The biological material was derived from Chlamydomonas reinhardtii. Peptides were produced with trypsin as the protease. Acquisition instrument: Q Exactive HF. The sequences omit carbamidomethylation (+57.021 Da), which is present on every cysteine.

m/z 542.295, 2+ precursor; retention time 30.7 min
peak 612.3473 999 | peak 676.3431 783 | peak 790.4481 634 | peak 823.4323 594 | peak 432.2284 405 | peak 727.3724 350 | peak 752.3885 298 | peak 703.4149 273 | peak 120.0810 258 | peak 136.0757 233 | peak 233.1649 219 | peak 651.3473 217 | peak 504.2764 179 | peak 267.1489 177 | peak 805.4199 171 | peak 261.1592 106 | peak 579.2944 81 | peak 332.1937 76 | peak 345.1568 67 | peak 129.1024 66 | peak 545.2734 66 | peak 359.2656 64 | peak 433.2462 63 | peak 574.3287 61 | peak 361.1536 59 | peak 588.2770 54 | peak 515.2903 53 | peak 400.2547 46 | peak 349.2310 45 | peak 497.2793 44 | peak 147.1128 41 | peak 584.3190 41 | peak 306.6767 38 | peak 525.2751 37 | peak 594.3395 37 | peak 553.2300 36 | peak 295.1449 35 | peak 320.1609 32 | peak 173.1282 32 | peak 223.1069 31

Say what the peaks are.
y1 +K (147.11), y5 (504.28), y8 +ATF (823.43), b2 +LF (261.16), b3 +A (332.19), b4 +T (433.25), b6 +FA (651.35), b7 +T (752.39), y1-H2O (129.10), y8-H2O (805.42), a2 (233.16), internal-FAT (320.16), immonium F (120.08)

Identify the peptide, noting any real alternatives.
LFATFATNAK (0.99)

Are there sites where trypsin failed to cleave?
No, none.

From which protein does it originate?
Uncharacterized protein (CHLRE_06g298350v5, A8IP37), residues 340 to 349.

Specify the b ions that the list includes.
b2, b3, b4, b6 and b7.

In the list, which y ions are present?
y1, y5 and y8.